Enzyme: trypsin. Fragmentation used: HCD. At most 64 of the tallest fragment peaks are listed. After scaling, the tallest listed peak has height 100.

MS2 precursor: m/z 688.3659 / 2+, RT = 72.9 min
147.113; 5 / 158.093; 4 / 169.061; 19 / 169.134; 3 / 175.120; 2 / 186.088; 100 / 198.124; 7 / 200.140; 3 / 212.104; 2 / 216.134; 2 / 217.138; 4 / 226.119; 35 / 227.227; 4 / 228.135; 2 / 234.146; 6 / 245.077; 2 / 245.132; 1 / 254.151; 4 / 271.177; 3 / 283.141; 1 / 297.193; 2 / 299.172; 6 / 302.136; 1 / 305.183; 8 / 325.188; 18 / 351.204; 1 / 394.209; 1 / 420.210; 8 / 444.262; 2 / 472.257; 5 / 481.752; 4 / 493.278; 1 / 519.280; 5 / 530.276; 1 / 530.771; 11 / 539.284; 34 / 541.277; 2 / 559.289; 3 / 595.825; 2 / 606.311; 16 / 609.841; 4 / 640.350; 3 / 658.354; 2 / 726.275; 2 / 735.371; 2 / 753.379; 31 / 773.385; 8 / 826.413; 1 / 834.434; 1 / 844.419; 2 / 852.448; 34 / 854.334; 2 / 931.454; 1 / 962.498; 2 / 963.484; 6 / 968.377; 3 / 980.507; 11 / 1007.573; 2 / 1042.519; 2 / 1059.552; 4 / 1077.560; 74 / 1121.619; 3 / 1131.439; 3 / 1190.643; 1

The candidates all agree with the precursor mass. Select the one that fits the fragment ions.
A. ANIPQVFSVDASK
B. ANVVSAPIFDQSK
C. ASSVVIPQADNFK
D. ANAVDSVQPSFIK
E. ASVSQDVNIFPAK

ANIPQVFSVDASK, choice A. The counts of b and y ions that match are 15 for A, 6 for B, 1 for C, 4 for D and 1 for E.

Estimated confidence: 0.99
Fragment ions: b2 186.088; y10 1077.560; internal-PQ 226.119; y10^2 539.284; y8 852.448; y7 753.379; b2-17 169.061; internal-NIP 325.188; y6 606.311; y9 980.507; y10-17^2 530.771; y3 305.183; y4 420.210; internal-PQ-28 198.124; y2 234.146; y9-17 963.484; b3 299.172; internal-PQVF 472.257; y1 147.113; y5 519.280; a2 158.093; y9-18^2 481.752; y10-18 1059.552; internal-NI-28 200.140; a3 271.177; internal-PQVFS 559.289; internal-PQVFSV 658.354; y7-18 735.371; y9-18 962.498; y11^2 595.825; y2-18 216.134; internal-NI 228.135; y8-18 834.434; y10-18^2 530.276; internal-SVD 302.136; y11 1190.643